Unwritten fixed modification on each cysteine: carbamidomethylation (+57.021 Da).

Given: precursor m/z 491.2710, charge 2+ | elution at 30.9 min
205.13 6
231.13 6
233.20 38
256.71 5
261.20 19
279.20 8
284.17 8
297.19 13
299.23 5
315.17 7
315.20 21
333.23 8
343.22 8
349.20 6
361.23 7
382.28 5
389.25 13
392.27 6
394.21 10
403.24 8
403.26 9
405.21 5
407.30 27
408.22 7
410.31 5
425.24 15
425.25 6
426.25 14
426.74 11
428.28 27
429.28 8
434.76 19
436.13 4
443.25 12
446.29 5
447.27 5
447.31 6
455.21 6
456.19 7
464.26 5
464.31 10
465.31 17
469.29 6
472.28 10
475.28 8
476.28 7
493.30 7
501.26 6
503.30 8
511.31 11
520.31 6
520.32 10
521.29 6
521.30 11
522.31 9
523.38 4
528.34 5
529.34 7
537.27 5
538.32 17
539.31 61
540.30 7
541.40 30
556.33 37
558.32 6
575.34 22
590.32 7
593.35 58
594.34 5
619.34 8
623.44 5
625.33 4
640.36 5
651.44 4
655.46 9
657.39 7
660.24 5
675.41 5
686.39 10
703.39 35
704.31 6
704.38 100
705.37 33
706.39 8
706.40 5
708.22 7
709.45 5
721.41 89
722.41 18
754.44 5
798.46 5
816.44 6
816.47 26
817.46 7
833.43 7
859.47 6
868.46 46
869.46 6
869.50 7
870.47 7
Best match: LFQEGKLF [high, 99%]
PTMs: none | Elemental formula: C48H72N10O12 | Intensity explained: 48% | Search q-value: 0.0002 | Species: Homo sapiens | Precursor neutral mass: 980.527 Da
Ion assignments:
  279.20 y2
  407.30 y3
  464.31 y4
  593.35 y5
  297.19 y5 2+
  721.41 y6
  868.46 y7
  434.76 y7 2+
  261.20 b2
  389.25 b3
  575.34 b5
  703.39 b6
  816.47 b7
  447.31 y4-NH3
  704.38 y6-NH3
  501.26 b4-NH3
  558.32 b5-NH3
  686.39 b6-NH3
  798.46 b7-H2O
  233.20 a2
  408.22 y3 M+1
  594.34 y5 M+1
  705.37 y6-NH3 M+1
  722.41 y6 M+1
  817.46 b7 M+1
  869.46 y7 M+1

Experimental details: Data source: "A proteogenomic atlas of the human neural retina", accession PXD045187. Sample from Homo sapiens. The sample: material: neural retina; clinical group: healthy (no visual impairment). Cleaved with chymotrypsin. Data acquired on timsTOF Pro 2. Expect fragment mass errors of up to 0.5 m/z.